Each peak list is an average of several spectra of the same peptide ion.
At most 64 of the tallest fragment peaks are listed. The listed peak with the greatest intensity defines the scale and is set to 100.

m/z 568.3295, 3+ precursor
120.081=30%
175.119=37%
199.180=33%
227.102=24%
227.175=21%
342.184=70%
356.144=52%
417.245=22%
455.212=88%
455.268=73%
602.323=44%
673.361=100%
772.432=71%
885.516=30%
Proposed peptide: LLETFTLLVANALER - 99%
Elemental formula: C78H131N19O23
Calculated mass: 1701.9665 Da
Share of listed intensity explained: 56%
Taxon: Escherichia coli
Order not shown by the fragments: E3-L7, N11-A12, L13-E14
Explained peaks: 120.081 immonium F; 175.119 y1; 199.180 a2; 227.175 b2; 417.245 y3; 602.323 y5; 673.361 y6; 772.432 y7; 885.516 y8

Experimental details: The sample analysed here came from Escherichia coli. The spectra were recorded with HCD fragmentation.